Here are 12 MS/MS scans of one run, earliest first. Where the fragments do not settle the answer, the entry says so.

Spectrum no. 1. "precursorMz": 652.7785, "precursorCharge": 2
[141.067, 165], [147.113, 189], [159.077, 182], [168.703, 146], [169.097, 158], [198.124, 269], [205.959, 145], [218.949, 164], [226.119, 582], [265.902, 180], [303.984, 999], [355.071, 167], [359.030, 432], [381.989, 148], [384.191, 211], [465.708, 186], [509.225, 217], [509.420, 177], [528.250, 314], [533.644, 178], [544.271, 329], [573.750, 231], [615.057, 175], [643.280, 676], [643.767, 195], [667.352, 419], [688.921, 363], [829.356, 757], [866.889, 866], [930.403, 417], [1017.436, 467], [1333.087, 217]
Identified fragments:
ion	m/z
y6	829.356
y5	643.280
y8	1017.436
y7	930.403
y4	528.250
y9++	573.750
y8++	509.225
parent-H2O++	643.767
y7++	465.708
b2	159.077
b2-H2O	141.067
Peptide: ASESTWDSEHR
Estimated confidence: firm, 99%
Elemental formula: C53H77N17O22
Precursor mass error: -0.4 ppm
Backbone bonds with an ion: 6 of 10

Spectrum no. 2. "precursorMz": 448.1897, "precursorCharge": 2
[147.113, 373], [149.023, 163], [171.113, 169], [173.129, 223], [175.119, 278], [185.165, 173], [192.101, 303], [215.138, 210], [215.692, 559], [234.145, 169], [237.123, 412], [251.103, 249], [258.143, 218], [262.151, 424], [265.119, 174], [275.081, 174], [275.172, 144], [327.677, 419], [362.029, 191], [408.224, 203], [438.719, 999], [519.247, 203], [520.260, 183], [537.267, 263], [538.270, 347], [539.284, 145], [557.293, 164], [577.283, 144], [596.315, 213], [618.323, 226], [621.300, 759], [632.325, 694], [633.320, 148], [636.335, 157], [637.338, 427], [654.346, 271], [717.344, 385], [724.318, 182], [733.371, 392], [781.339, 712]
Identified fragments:
ion	m/z
y5	621.300
y2	262.151
y1	175.119
b2	275.081
Peptide: NC(+57.02)PFDSR
Estimated confidence: firm, 98%
Elemental formula: C36H54N12O13S
Precursor mass error: -0.6 ppm
Backbone bonds with an ion: 3 of 6

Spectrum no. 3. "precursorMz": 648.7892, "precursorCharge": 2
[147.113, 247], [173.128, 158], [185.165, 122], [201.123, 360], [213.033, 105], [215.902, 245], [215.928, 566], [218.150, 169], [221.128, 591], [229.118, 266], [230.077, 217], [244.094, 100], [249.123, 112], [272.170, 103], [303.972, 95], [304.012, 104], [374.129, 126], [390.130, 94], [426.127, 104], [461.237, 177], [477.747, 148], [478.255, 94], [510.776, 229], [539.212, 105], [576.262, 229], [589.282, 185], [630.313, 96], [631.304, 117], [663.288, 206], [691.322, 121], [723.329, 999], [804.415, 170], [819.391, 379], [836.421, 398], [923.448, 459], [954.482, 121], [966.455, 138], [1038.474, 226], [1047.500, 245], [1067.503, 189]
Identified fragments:
ion	m/z
y6	723.329
y8	923.448
y7	836.421
y7-NH3	819.391
y2-NH3	201.123
y1	147.113
y5	576.262
y9	1038.474
ND internal	230.077
y4	461.237
y2	218.150
b4	374.129
NE internal	244.094
Peptide: GSNDSIFDNEAK
Estimated confidence: firm, 99%
Elemental formula: C53H81N15O23
Precursor mass error: +0.7 ppm
Backbone bonds with an ion: 8 of 11

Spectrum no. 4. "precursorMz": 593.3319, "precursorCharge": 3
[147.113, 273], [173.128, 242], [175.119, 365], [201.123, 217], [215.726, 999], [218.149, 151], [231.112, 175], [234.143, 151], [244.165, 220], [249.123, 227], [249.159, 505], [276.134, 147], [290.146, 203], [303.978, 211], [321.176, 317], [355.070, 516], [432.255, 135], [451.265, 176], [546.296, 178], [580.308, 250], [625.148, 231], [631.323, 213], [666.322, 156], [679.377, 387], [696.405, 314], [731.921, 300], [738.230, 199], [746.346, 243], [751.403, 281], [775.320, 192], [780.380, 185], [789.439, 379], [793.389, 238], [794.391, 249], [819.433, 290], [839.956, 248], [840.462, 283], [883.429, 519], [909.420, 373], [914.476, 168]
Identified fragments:
ion	m/z
y14++	789.439
y12++	696.405
y13++	731.921
y15++ 13C	840.462
y1	147.113
y15++	839.956
a2	173.128
b2	201.123
b12-NH3++	666.322
y2	218.149
Peptide: VTDAPIHITRDELVAK
Estimated confidence: good, 90%
Elemental formula: C78H132N22O25
Precursor mass error: +0.3 ppm
Backbone bonds with an ion: 6 of 15

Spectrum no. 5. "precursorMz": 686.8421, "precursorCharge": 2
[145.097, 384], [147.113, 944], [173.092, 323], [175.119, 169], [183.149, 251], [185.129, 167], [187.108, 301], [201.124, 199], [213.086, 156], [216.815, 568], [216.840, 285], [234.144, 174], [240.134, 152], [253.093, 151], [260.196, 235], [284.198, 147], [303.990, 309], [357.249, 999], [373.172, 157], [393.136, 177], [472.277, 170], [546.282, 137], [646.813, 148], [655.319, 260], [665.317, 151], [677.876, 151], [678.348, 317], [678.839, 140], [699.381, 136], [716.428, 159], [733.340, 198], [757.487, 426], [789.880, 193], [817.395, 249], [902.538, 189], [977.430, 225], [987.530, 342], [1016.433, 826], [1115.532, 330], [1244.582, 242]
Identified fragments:
ion	m/z
y3	357.249
y1	147.113
b8	1016.433
y9	1115.532
y10	1244.582
y2	260.196
y4	472.277
b3	373.172
b2-H2O	240.134
Peptide: KEDWNDIDPIK
Estimated confidence: firm, 99%
Elemental formula: C61H93N15O21
Precursor mass error: +1.9 ppm
Backbone bonds with an ion: 7 of 10

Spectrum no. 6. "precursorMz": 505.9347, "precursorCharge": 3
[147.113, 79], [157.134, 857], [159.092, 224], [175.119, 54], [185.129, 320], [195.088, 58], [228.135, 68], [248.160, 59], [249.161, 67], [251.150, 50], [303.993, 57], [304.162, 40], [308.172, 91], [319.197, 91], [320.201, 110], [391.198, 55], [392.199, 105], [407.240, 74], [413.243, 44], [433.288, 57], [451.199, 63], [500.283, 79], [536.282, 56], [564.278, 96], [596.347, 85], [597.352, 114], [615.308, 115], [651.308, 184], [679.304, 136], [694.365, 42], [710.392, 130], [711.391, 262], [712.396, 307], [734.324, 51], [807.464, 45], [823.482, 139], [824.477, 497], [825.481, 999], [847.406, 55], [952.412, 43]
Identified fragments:
ion	m/z
y11-NH3++	615.308
y10-H2O++	564.278
y7	847.406
y1	175.119
y6	734.324
Peptide: LGVTNAIISHYDGR
Estimated confidence: tentative, 60%

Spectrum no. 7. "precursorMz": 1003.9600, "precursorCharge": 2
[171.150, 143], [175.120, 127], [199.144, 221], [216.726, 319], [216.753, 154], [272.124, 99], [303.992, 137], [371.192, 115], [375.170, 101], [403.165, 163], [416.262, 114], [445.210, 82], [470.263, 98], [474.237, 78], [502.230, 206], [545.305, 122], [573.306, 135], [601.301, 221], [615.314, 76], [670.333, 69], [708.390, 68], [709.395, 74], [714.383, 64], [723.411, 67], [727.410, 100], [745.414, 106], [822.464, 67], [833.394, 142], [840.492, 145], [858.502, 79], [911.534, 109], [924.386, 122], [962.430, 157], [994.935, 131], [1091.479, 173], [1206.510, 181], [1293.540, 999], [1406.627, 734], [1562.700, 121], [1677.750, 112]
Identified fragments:
ion	m/z
y10	1293.540
y11	1406.627
b6	601.301
b2	199.144
b5	502.230
y9	1206.510
y8	1091.479
VMDG internal	403.165
y7	962.430
a2	171.150
y6	833.394
a6	573.306
y1	175.120
y4	545.305
y13	1562.700
QEL internal	371.192
y3	416.262
y14	1677.750
DGV internal	272.124
b4	445.210
a5	474.237
b7	714.383
Peptide: VVMDGVISDEEC(+57.02)QELQR
Estimated confidence: firm, 99%
Elemental formula: C81H135N23O32S2
Precursor mass error: -1.5 ppm
Backbone bonds with an ion: 13 of 16

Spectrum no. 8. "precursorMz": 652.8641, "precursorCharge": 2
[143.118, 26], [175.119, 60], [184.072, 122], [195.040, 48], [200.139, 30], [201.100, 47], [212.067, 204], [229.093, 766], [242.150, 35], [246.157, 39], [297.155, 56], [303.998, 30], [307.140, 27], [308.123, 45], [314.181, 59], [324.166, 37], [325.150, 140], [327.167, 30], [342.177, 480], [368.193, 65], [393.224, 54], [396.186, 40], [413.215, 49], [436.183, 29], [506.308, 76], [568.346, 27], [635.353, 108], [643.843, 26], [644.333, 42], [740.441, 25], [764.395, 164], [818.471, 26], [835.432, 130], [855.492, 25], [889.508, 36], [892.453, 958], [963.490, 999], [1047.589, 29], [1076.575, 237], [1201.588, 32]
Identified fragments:
ion	m/z
y8	889.508
b4-H2O	327.167
y10	1047.589
y7	818.471
Peptide: ASVSAATATWLVK
Estimated confidence: fair, 80%
Likely co-fragmented peptide: NNLAGAEELFAR [z=2] - y1 175.119, b2 229.093, y2 246.157, b3 342.177, y3 393.224, b4 413.215, y4 506.308, y5 635.353, y6 764.395, y7 835.432, y8 892.453, y9 963.490, y10 1076.575

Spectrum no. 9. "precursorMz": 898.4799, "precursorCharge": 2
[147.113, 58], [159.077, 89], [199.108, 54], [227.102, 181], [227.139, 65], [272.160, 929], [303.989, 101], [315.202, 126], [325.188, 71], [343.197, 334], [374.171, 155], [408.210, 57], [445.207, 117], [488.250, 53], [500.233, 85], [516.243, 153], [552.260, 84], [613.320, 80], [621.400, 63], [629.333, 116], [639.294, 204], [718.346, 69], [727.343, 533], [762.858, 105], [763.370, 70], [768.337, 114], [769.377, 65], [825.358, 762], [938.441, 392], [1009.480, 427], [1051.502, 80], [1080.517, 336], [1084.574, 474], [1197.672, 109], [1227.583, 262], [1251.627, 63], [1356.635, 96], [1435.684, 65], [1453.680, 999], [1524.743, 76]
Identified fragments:
ion	m/z
y11	1084.574
y12	1197.672
b5	500.233
Peptide: VDGLDVLPQTTGVSAPAR
Estimated confidence: tentative, 60%
Likely co-fragmented peptide: TGLAPEFAALGESGSSSSK [z=2] - y1 147.113, b2 159.077, b3 272.160, b4 343.197, y4 408.210, y6 552.260, y7 639.294, y8 768.337, y9 825.358, y10 938.441, y11 1009.480, y12 1080.517, y13 1227.583, y14 1356.635, y15 1453.680

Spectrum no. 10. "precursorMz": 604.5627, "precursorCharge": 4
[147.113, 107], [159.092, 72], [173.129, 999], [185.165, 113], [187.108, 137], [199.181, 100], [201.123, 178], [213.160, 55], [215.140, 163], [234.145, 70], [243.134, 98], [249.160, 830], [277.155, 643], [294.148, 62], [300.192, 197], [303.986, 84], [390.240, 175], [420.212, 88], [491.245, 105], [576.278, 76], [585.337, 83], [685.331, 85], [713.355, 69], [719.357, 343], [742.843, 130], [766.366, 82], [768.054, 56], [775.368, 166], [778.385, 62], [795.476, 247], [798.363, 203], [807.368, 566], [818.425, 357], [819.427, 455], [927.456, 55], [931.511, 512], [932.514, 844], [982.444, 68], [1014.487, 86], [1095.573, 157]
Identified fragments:
ion	m/z
y13++	819.427
a2	215.140
y1	147.113
b2	243.134
immonium W	159.092
y11++	713.355
y2	294.148
b7	778.385
y19+++	768.054
Peptide: LEAQHQALVTLWHQLHTDM(+15.99)K
Estimated confidence: good, 90%
Elemental formula: C107H167N31O31S
Precursor mass error: +2.1 ppm
Backbone bonds with an ion: 6 of 19

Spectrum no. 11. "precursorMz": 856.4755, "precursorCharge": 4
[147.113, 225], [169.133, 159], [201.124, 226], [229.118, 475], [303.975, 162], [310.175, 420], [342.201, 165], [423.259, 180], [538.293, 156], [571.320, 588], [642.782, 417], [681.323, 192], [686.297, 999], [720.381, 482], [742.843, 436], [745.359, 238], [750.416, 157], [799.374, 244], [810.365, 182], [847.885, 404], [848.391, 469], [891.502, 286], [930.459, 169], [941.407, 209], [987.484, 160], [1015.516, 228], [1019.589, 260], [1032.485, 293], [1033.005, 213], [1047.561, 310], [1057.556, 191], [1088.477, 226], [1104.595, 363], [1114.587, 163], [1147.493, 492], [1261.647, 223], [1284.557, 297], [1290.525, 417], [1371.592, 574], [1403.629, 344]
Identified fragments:
ion	m/z
y21++	1104.595
y10	1047.561
b10	1019.589
y1	147.113
y7	750.416
Peptide: VLGKPEPAVQPVPESLPGQPEILPEAPANAHLK
Estimated confidence: tentative, 60%
Likely co-fragmented peptide: DLISHDEMFSDIYK [z=2] - b2 229.118, y2 310.175, b3 342.201, y3 423.259, b6 681.323, b7 810.365, b8 941.407, b9 1088.477, y9 1147.493, y10 1284.557, b11 1290.525, y11 1371.592

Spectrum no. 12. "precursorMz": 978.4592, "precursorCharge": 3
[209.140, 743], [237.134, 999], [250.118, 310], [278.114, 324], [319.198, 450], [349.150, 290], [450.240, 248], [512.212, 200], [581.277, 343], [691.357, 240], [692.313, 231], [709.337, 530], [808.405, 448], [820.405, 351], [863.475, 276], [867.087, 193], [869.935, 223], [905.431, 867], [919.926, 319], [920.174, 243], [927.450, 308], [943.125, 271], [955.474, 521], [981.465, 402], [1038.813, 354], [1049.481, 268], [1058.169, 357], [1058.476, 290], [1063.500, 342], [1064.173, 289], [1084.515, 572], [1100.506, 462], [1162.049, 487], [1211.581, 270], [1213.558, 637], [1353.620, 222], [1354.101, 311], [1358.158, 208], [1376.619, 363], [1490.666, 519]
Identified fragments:
ion	m/z
y19++	1162.049
b3	349.150
y20++	1211.581
y5	692.313
b4	512.212
Peptide: AYNYVAQEVDDYHAFQILTHMYNK
Estimated confidence: tentative, 60%

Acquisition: The biological material was derived from Bos taurus. Sample details: material: testes parenchyma. Proteins were digested with trypsin. Mass spectrometer: Q Exactive. Fragmentation method: HCD.